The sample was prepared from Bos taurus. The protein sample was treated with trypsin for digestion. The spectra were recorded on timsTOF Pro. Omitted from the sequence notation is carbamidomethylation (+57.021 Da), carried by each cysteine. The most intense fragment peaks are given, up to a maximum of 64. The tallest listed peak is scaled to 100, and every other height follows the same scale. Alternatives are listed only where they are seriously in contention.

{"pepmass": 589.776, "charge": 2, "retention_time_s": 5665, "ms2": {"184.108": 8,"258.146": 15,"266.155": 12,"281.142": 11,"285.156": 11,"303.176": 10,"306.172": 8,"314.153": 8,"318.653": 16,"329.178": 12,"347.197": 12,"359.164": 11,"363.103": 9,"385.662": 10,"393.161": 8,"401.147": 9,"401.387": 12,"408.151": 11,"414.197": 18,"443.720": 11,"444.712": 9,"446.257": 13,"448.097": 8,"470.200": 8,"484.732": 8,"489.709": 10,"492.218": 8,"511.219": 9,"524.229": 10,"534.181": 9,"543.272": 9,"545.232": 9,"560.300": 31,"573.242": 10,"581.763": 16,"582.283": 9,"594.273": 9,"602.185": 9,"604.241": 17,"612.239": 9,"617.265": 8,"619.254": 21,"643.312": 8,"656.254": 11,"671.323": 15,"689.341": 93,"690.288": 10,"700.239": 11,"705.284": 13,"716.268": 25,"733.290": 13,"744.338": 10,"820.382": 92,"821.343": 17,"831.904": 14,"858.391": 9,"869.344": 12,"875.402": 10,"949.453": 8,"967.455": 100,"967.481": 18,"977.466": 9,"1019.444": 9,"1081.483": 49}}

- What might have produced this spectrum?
  PNFMENVAEK
Probability: 99%
Could also be: none close

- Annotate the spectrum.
  184.108 a2, 258.146 y2-H2O, 285.156 NVA internal, 329.178 y3-H2O, 347.197 y3, 359.164 b3, 414.197 ENVA internal, 446.257 y4, 543.272 y5-NH3, 560.300 y5, 619.254 b5, 671.323 y6-H2O, 689.341 y6, 716.268 b6-NH3, 733.290 b6, 820.382 y7, 949.453 y8-H2O, 967.455 y8, 1081.483 y9

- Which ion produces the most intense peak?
  The ion y8 accounts for m/z 967.455: the last 8 residues (FMENVAEK), charge 1+.

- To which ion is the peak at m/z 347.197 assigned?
  The m/z 347.197 peak is y3, meaning the last 3 residues (AEK), charge 1+.